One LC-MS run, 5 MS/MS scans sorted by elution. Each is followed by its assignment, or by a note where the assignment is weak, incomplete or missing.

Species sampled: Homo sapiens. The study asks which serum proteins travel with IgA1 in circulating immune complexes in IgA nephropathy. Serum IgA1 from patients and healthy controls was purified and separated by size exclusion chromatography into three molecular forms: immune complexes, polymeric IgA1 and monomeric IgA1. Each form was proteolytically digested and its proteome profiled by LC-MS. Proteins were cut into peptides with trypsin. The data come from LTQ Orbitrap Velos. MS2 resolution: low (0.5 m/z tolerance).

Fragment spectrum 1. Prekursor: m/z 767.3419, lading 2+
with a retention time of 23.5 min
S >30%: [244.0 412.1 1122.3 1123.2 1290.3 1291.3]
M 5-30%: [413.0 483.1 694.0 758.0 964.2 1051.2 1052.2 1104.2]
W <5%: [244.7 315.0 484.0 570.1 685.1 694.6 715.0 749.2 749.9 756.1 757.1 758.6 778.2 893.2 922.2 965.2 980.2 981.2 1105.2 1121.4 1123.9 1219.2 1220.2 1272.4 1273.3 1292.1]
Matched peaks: y2 at 244.0; y3 at 315.0; y4 at 412.1; y4 isotope at 413.0; y5 at 483.1; y5 isotope at 484.0; y6 at 570.1; y7 at 756.1; prec-H2O 2+ at 758.0; b7 at 778.2; y8 at 893.2; b8 at 964.2; b8 isotope at 965.2; y9 at 980.2; y9 isotope at 981.2; b9 at 1051.2; b9 isotope at 1052.2; b10-H2O at 1104.2; b10-H2O isotope at 1105.2; b10 at 1122.3; b10 isotope at 1123.2; b11 at 1219.2; b11 isotope at 1220.2; b12-H2O at 1272.4; b12-H2O isotope at 1273.3; b12 at 1290.3; b12 isotope at 1291.3
Potential peptides:
1. LSCSYSHWSAPAPQ (99%)
Elemental formula: C68H96N18O21S | Explained intensity: 93% | From protein: C4b-binding protein alpha chain (C4BPA, P04003) | Location: 466-479 | Taxon: Homo sapiens | Measured neutral mass: 1532.669 Da | Specificity: one end was not made by the enzyme

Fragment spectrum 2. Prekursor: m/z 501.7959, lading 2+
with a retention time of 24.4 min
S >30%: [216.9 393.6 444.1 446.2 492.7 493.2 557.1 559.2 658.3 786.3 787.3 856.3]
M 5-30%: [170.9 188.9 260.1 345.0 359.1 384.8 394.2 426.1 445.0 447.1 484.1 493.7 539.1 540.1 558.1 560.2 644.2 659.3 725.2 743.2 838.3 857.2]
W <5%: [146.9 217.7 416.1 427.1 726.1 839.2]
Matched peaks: y1 at 146.9; a2 at 188.9; b2 at 216.9; y2 at 260.1; b3 at 345.0; y3 at 359.1; y7-H2O 2+ at 384.8; y7 2+ at 393.6; a4 at 416.1; b4-H2O at 426.1; b4 at 444.1; b4 isotope at 445.0; y4 at 446.2; y4 isotope at 447.1; prec-H2O 2+ at 492.7; b5-H2O at 539.1; b5 at 557.1; b5 isotope at 558.1; y5 at 559.2; y5 isotope at 560.2; b6 at 644.2; y6 at 658.3; y6 isotope at 659.3; b7-H2O at 725.2; b7 at 743.2; y7 at 786.3; y7 isotope at 787.3; b8-H2O at 838.3; b8 at 856.3; b8 isotope at 857.2
Potential peptides:
1. TDQVLSVLK (99%)
Elemental formula: C44H79N11O15 | Explained intensity: 89% | From protein: Apolipoprotein C-II (APOC2, P02655) | Location: 90-98 | Taxon: Homo sapiens | Measured neutral mass: 1001.577 Da | Specificity: one end was not made by the enzyme

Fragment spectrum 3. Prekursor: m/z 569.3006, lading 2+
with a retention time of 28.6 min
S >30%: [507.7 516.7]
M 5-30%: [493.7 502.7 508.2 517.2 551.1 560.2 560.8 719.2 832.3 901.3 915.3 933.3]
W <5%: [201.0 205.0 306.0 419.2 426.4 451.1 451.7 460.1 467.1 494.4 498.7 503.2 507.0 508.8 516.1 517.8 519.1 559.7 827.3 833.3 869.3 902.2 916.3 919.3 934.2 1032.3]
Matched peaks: y2 at 205.0; y3 at 306.0; y4 at 419.2; b8 2+ at 467.1; b9-H2O 2+ at 507.7; b9 2+ at 516.7; b4 at 519.1; prec-H2O 2+ at 560.2; b6 at 719.2; b7 at 832.3; b7 isotope at 833.3; b8-H2O at 915.3; b8 at 933.3; b8 isotope at 934.2; b9 at 1032.3
Potential peptides:
1. YFAHSILTVS (99%)
Elemental formula: C54H80N12O15 | Explained intensity: 71% | Measured neutral mass: 1136.587 Da | Specificity: one end was not made by the enzyme

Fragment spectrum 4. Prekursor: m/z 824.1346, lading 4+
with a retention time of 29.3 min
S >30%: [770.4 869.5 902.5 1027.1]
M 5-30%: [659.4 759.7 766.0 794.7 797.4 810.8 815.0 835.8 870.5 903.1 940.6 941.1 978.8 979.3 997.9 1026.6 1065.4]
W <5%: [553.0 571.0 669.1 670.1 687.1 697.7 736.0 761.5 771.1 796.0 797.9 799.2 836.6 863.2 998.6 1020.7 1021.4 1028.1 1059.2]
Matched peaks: no ion series assigned
Potential peptides: unidentified
Measured neutral mass: 3292.509 Da

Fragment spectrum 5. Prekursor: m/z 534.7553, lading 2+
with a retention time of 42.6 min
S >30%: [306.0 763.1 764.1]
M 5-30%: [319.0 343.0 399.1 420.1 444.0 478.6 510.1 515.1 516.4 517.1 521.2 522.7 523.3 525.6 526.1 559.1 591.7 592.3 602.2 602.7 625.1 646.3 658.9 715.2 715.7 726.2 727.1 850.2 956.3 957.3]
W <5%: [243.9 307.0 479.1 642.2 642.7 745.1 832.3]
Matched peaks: b2 at 243.9; y3 at 306.0; b3 at 343.0; b4 at 444.0; y5 at 510.1; prec-H2O 2+ at 525.6; b5 at 559.1; y6 at 625.1; y7 at 726.2; y7 isotope at 727.1; b7-H2O at 745.1; b7 at 763.1; b7 isotope at 764.1; b8-H2O at 832.3; b8 at 850.2
Potential peptides:
1. GWVTDGFSSL (99%)
Elemental formula: C49H69N11O16 | Explained intensity: 56% | From protein: Apolipoprotein C-III (APOC3, P02656) | Location: 61-70 | Taxon: Homo sapiens | Measured neutral mass: 1067.496 Da | Specificity: one end was not made by the enzyme